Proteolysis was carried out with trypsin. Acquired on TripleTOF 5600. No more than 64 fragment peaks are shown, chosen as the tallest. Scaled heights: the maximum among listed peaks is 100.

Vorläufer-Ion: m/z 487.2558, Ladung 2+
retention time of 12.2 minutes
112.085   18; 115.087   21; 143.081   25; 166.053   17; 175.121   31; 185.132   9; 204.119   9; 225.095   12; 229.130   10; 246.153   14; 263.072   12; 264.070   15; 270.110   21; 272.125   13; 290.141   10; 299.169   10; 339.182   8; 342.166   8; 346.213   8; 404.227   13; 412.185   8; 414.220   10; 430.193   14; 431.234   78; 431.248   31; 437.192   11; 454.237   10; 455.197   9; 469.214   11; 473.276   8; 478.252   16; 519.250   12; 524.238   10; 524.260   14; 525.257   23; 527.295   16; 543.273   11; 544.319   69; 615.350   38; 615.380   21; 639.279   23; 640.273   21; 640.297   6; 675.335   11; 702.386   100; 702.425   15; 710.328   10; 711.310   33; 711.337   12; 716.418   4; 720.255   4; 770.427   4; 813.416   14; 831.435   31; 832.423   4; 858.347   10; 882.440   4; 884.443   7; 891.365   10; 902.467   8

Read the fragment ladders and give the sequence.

The neutral mass is 972.497 Da for the 2+ precursor at m/z 487.2558.

With water plus a proton (19.018) as the starting point, the y ladder from the C-terminus reads:
y1 175.121: +156.103 = R
y2 246.153: +71.032 = A
y4 431.234: +185.081 = a gap, perhaps A + N, or G + Q
y5 544.319: +113.085 = L/I
y6 615.350: +71.031 = A
y7 702.386: +87.036 = S
y8 831.435: +129.049 = E
y9 902.467: +71.032 = A
Spacing between the final y ion and MH+: 71.04 = A

Beginning at a proton (1.007), read the b ions from the N-terminus:
b2 143.081: +142.074 = a mass that would fit A + A
b3 272.125: +129.044 = E
b5 430.193: +158.068 = a gap, perhaps A + S, or G + T
b6 543.273: +113.080 = L/I

Result: AAESAL<gap 185.081>AR, incomplete where a mass is shown. Any L could be I.

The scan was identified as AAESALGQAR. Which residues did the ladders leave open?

GQ weighs 185.080, for the gap of 185.081.
Total: 972.499 Da calculated, 972.497 Da from the precursor.

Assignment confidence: firm
Peak labels:
115.087 a2
143.081 b2
175.121 y1
229.130 y2-17
246.153 y2
272.125 b3
299.169 int. LGQ
412.185 b5-18
430.193 b5
431.234 y4
478.252 prec-18^2
525.257 b6-18
527.295 y5-17
543.273 b6
544.319 y5
615.350 y6
702.386 y7
711.337 b8-17
813.416 y8-18
831.435 y8
884.443 y9-18
902.467 y9